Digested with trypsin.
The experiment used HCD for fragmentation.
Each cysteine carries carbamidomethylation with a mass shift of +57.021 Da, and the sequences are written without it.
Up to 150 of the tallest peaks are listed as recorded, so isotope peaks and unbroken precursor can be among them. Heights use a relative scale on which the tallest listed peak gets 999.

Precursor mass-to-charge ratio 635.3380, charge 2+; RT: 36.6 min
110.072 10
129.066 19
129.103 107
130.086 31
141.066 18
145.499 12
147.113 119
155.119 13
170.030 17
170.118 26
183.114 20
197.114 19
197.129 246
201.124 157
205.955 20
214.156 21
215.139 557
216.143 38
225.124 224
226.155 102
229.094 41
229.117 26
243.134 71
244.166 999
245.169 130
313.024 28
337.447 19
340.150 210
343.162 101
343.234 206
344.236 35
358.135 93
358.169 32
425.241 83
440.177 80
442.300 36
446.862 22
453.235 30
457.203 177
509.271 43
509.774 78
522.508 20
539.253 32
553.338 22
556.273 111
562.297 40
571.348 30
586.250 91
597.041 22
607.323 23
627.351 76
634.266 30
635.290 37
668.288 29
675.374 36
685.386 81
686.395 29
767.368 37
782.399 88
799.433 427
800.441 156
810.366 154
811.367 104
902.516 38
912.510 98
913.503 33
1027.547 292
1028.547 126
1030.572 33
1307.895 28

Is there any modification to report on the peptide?
Yes, it carries deamidation on Q7.

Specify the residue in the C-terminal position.
K, that is, lysine.

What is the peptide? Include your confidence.
1. ELDINNQ[Deamidated]VVPK 0.90
2. ELDINN[Deamidated]QVVPK 0.10
The peaks do not settle the modification site.

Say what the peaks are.
y1-H2O (129.103), y1-NH3 (130.086), y1 (147.113), int(VP) (197.129), int(LD-CO) (201.124), a2 (215.139), a2 isotope (216.143), b2-H2O (225.124), y2-H2O (226.155), int(NN) (229.094), int(LD) (229.117), b2 (243.134), y2 (244.166), y2 isotope (245.169), b3-H2O (340.150), int(DIN) (343.162), y3 (343.234), y3 isotope (344.236), int(NNQ[Deamidated]) (358.135), int(Q[Deamidated]VVP) (425.241), y4 (442.300), b4-H2O (453.235), int(DINN) (457.203), y10-NH3++ (562.297), y5 (571.348), y6 (685.386), y6 isotope (686.395), y7-NH3 (782.399), y7 (799.433), y7 isotope (800.441), b7-H2O (810.366), b7-H2O isotope (811.367), y8 (912.510), y9 (1027.547), y9 isotope (1028.547)

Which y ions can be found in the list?
y1, y2, y3, y4, y5, y6, y7, y8 and y9.

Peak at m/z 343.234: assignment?
m/z 343.234: y3, the last 3 residues (VPK), charge 1+.